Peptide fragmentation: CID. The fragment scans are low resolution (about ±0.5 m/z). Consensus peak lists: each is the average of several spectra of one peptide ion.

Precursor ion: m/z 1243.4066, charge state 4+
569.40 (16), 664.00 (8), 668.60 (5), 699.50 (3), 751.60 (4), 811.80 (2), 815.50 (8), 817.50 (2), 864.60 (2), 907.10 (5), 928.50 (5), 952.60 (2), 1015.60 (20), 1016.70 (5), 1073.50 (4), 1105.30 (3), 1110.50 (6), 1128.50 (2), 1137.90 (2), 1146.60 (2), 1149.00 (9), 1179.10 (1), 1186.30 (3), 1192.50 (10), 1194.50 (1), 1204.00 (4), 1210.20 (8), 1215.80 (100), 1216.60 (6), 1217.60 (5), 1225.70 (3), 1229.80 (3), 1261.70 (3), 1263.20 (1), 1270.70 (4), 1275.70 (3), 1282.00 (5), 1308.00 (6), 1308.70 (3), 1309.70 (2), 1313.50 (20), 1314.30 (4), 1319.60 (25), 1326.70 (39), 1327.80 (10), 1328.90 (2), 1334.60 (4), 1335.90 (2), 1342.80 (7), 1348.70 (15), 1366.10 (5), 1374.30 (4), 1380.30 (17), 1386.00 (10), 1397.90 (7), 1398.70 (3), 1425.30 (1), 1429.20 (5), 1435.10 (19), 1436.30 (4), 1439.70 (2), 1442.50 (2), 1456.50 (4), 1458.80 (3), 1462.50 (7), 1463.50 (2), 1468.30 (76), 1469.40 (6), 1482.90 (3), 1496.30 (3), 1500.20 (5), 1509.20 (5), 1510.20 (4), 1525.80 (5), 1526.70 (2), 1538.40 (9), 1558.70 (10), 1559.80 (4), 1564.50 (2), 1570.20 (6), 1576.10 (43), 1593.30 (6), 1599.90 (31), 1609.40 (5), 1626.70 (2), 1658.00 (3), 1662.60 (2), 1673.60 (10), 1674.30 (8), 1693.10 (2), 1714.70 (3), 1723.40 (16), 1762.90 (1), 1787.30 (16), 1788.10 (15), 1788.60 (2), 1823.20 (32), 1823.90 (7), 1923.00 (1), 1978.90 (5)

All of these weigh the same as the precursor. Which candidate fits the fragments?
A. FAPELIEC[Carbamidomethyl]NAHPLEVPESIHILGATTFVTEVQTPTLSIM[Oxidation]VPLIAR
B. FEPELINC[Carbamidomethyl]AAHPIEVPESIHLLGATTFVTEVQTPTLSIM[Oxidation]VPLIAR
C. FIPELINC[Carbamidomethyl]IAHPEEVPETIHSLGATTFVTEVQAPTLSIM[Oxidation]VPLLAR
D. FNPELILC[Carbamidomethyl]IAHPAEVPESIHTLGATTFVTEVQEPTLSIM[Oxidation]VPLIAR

The answer is C, FIPELINC[Carbamidomethyl]IAHPEEVPETIHSLGATTFVTEVQAPTLSIM[Oxidation]VPLLAR. Matches (b and y ions) = 26 for A, 25 for B, 39 for C and 26 for D.

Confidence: 99%
Ions assigned: 569.40 = y5 | 664.00 = y12++ | 668.60 = y6 | 699.50 = y13++ | 815.50 = y7 | 928.50 = y8 | 1015.60 = y9 | 1016.70 = y9 isotope | 1229.80 = y11 | 1270.70 = b22++ | 1308.70 = b11 | 1309.70 = b11 isotope | 1313.50 = b36-H2O+++ | 1319.60 = b36+++ | 1326.70 = y12 | 1327.80 = y12 isotope | 1334.60 = b24++ | 1348.70 = b37+++ | 1397.90 = y13 | 1435.10 = b39+++ | 1468.30 = b40+++ | 1509.20 = b27++ | 1525.80 = y14 | 1526.70 = y14 isotope | 1538.40 = b42+++ | 1558.70 = b28++ | 1576.10 = b43+++ | 1599.90 = b44+++ | 1609.40 = b29++ | 1673.60 = b30++ | 1723.40 = b31++ | 1762.90 = b15 | 1787.30 = b32++ | 1823.20 = b33++